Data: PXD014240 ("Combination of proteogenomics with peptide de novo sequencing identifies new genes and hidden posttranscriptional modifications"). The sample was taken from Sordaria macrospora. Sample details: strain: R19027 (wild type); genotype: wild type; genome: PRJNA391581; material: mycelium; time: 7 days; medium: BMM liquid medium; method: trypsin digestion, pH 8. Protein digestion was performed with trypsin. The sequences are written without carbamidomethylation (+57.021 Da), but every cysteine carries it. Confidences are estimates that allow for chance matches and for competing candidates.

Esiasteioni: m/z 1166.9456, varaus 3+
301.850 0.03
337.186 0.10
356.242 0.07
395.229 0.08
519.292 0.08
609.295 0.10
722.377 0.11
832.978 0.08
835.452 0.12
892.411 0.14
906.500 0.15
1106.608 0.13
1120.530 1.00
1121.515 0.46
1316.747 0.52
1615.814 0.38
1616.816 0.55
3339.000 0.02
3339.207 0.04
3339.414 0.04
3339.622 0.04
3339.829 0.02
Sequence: YRGATVEDLDPPAALSLNPSDPISLALLSAFER (high, 90%)
Modified residues: none
Calculated monoisotopic mass: 3497.8042 Da
Explained intensity: 56%
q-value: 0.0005
Protein match: Cystathionine beta-synthase (SMACR_05178, A0A8S8ZNP7)
Location: 32-64
Species: Sordaria macrospora
Measured neutral mass: 3497.815 Da
Order not shown by the fragments: Y1-D8, L9-D10, P11-D21, P22-I23, S24-L25, S29-R33
Assignments:
- 337.19: int(PPAA)
- 609.30: y5
- 722.38: y6
- 835.45: y7
- 892.41: b8
- 906.50: y8
- 1106.61: y10
- 1120.53: b10
- 1316.75: y12